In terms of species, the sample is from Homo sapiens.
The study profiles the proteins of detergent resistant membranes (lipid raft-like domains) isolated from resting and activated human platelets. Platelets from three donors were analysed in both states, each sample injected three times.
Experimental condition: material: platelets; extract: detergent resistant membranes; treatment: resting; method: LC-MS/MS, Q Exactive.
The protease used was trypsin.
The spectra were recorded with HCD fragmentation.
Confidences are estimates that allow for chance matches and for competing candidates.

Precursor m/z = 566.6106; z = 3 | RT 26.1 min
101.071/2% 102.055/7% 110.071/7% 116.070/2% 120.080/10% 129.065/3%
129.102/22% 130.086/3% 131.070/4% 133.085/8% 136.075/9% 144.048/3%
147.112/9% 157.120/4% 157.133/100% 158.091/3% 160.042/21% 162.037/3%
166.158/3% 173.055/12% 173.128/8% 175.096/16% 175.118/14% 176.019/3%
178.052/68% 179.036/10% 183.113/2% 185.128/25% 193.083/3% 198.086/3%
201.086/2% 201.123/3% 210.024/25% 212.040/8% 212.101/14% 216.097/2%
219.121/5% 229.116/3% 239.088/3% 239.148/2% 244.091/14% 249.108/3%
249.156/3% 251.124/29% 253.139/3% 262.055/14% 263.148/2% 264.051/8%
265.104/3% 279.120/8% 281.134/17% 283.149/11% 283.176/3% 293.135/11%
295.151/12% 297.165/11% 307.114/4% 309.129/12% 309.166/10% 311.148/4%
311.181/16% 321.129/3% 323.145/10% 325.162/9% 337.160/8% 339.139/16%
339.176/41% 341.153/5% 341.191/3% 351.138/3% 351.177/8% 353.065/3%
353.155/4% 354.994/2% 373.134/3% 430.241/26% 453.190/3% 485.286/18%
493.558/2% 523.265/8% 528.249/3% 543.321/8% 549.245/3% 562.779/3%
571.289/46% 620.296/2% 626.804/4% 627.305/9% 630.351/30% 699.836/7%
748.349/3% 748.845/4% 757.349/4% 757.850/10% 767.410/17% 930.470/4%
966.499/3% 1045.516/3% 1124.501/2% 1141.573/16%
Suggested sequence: ALN[+0.9840]GAEPNYHSLPSAR (confidence 99%)
Mods: deamidation on N3; Formula: C73H112N22O25; Calculated mass: 1696.8169 Da; Precursor mass error: -4.1 ppm; Explained intensity: 36%; Bonds covered: 9 of 15; Protein: Ragulator complex protein LAMTOR1 (LAMTOR1, Q6IAA8); Protein's organism: Homo sapiens; Precursor neutral mass: 1696.810 Da; Stretches of unproven order: A1-L2, G4-E6, P7-N8, P13-A15
Assignments:
imm E: 102.055
imm H: 110.071
imm Y: 136.075
a2: 157.133
y1-NH3: 158.091
y1: 175.118
b2: 185.128
int N[+0.9840]GA: 244.091
int N[+0.9840]GAE: 373.134
y4: 430.241
y5: 543.321
y10-NH3 2+: 562.779
y10 2+: 571.289
y11-H2O 2+: 626.804
y11-NH3 2+: 627.305
y6: 630.351
y13 2+: 699.836
y14-H2O 2+: 748.349
y14-NH3 2+: 748.845
y14 2+: 757.349
y7: 767.410
y8: 930.470
y10: 1141.573